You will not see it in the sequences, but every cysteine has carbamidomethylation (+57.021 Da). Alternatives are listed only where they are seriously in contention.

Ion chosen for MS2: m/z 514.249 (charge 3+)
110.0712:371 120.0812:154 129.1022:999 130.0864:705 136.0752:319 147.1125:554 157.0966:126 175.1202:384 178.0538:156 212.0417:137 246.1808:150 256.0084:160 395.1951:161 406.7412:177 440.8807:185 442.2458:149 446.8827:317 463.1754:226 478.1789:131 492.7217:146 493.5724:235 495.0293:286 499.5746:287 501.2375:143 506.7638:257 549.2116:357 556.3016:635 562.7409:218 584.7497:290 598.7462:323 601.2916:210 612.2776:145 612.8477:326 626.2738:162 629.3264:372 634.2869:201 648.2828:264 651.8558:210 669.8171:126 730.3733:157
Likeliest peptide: TTHSIPDSYGVVVK with a calcium ion in place of two protons (+37.947 Da); the site is not settled
ID confidence: fairly high, 90%
Source protein: Ribonuclease J (rnj, A0ABM5LVU7) | Location: 140-153 | Taxon: Bacillus atrophaeus | Measured neutral mass: 1539.725 Da
Ion assignments: immonium H at 110.0712, y1-H2O at 129.1022, y1-NH3 at 130.0864, immonium Y at 136.0752, y1 at 147.1125, y2 at 246.1808, y12^3 at 446.8827, y9-NH3^2 at 492.7217, y9^2 at 501.2375, b10^2 at 549.2116, b11^2 at 598.7462, y11^2 at 601.2916, b12^2 at 648.2828, y12^2 at 669.8171

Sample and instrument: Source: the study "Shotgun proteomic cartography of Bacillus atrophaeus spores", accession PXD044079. In terms of species, the sample is from Bacillus atrophaeus ATCC 9372. Sample details: strain: ATCC 9372; material: spores; extract: SDS-PAGE single band, trypsin digest. Enzyme used for proteolysis: trypsin. Acquisition instrument: Q Exactive HF.